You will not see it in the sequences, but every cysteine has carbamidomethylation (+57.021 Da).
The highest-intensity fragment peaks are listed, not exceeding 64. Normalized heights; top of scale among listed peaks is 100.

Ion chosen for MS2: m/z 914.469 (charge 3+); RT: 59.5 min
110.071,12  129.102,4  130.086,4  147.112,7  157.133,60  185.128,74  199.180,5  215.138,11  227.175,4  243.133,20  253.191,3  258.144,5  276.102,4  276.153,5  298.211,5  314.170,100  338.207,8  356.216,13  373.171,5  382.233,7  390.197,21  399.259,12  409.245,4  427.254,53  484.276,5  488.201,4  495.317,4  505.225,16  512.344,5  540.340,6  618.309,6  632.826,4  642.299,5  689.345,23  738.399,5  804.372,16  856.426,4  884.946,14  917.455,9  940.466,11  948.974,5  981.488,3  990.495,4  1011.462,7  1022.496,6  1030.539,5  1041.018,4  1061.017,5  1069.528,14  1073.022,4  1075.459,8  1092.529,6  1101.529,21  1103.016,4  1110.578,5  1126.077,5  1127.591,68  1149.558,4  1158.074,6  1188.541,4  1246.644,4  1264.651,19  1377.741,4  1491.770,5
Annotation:
147.112 y1 +K
276.153 y2 +E
390.197 y3 +N
505.225 y4 +D
618.309 y5 +L
689.345 y6 +A
804.372 y7 +D
917.455 y8 +I
1127.591 y10 +PL
1264.651 y11 +H
632.826 y11^2+
1377.741 y12 +I
1491.770 y13 +N
884.946 y16^2+ +GGY
948.974 y17^2+ +Q
1022.496 y18^2+ +M[+15.9949]
1073.022 y19^2+ +T
1101.529 y20^2+ +G
1158.074 y21^2+ +L
185.128 b2 +AI
314.170 b3 +E
427.254 b4 +L
540.340 b5 +L
856.426 b16^2+
129.102 y1-H2O
130.086 y1-NH3
258.144 y2-H2O
373.171 y3-NH3
488.201 y4-NH3
1246.644 y11-H2O
940.466 y17-NH3^2+
990.495 y18-CH4SO^2+
1041.018 y19-CH4SO^2+
1092.529 y20-H2O^2+
1126.077 y21-CH4SO^2+
1149.558 y21-NH3^2+
409.245 b4-H2O
1069.528 b11-H2O
157.133 a2
399.259 a4
512.344 a5
199.180 LL-CO internal
215.138 IE-CO internal
227.175 LL internal
243.133 IE internal
276.102 M[+15.9949]Q internal
338.207 IEL-H2O internal
356.216 IEL internal
110.071 H immonium
Suggested sequence: AIELLGTM[+15.9949]QGGYNIHPLIDALDNEK, 99%
PTMs: oxidation on M8
Formula: C120H193N31O40S
Calculated monoisotopic mass: 2740.3742 Da
Explained intensity: 90%
Backbone bonds with an ion: 21 of 24
Observed mass: 2740.385 Da
Order not fixed by the main ion series: A1-I2, G10-Y12

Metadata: The digesting enzyme was trypsin. The instrument in this experiment was Q Exactive; ions were fragmented by HCD.